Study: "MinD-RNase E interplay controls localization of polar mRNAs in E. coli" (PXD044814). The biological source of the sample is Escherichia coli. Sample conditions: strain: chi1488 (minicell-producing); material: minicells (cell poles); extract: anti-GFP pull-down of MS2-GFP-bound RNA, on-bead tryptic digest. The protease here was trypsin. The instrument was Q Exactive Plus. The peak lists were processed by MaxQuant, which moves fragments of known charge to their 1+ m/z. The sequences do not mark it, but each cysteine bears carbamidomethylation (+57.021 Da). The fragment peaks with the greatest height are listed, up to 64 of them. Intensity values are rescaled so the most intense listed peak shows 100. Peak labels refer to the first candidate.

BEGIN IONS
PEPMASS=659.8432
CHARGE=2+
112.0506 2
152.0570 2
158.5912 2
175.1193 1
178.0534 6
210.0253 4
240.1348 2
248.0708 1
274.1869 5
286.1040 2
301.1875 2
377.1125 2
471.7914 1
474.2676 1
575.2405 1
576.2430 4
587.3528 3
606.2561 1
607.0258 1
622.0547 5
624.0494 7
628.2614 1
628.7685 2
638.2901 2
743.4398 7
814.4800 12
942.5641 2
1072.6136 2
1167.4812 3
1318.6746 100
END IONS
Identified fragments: {"175.1193": "y1", "274.1869": "y2", "474.2676": "y4", "587.3528": "y5", "743.4398": "y7", "814.4800": "y8", "942.5641": "y9", "471.7914": "y9++", "248.0708": "b2", "377.1125": "b3", "576.2430": "b5", "1318.6746": "p"}
Proposed sequence: SCEKAGVLAEVR (almost certain, 99%)
Mods: only the fixed ones; Elemental formula: C54H95N17O19S; Explained intensity: 75%; Bond coverage: 8 of 11; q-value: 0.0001; Protein: Small ribosomal subunit protein bS21 (rpsU, P68681); Protein positions: 22-33; Species: Escherichia coli; Residues whose order the peaks leave open: S1-C2, G6-V7, A9-E10